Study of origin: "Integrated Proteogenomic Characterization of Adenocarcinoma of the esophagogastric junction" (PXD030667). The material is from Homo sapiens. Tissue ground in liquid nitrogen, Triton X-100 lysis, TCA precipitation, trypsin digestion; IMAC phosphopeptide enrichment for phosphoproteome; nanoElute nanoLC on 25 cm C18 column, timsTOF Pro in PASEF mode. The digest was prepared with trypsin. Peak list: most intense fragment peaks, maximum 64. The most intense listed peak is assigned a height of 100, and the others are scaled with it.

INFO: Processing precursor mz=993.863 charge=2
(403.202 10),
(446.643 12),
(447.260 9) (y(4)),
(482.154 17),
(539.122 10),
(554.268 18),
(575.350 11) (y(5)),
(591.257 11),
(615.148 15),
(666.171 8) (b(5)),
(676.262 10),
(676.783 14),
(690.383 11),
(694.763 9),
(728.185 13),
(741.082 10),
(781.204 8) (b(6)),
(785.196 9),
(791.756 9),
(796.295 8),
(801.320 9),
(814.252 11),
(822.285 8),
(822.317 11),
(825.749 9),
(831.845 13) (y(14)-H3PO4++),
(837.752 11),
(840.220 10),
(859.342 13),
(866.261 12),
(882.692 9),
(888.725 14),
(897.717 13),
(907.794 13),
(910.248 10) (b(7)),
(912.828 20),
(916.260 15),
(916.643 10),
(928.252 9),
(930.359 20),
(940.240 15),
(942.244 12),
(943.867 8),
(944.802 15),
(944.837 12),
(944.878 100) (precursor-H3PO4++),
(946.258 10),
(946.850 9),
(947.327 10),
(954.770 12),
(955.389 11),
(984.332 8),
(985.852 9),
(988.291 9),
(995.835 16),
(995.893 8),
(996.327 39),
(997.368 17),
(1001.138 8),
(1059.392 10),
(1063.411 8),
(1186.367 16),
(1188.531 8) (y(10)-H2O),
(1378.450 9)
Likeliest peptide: [-17.0265]-QDT[+79.9663]EEDEEEDEKDKGK
Certainty: 0.90
Competing matches: none close
Formula: C75H116N19O42P
Calculated monoisotopic mass: 1985.7263 Da
Bonds covered: 5 of 15
Protein: Nuclear migration protein nudC (NUDC, Q9Y266)
Protein positions: 143-158
Order not shown by the fragments: Q1-E5, E8-E11, D13-K16